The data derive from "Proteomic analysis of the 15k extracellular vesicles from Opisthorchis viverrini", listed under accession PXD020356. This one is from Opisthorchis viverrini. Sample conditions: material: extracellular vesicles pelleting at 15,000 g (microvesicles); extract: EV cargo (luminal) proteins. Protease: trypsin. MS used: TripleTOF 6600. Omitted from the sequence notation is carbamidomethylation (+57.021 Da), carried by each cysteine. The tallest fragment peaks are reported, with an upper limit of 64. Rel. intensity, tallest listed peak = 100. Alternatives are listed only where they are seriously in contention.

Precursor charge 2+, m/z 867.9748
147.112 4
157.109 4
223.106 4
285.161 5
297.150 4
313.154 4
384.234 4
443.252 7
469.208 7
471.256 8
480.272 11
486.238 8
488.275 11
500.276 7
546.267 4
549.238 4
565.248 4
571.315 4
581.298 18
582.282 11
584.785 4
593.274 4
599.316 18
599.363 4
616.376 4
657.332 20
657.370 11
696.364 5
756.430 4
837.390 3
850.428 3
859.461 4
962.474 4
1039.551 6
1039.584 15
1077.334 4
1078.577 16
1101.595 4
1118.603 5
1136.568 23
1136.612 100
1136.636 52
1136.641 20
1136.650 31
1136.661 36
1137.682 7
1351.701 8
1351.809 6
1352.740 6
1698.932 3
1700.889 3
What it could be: {"VGINSQPPSVVPGGDLAK": 0.90}
Mods: none
Calculated mass: 1733.9312 Da
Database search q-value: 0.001
Order not fixed by the main ion series: V1-N4, P8-V10, P12-A17
What each peak is:
y12: 1136.636
b6: 599.316
b6-H2O: 581.298
b11: 1078.577
y11: 1039.584
b6-NH3: 582.282
y14: 1351.701
b5: 471.256
b7: 696.364
y12-H2O: 1118.603
y8: 756.430
y1: 147.112
a6: 571.315
p-NH3²⁺: 859.461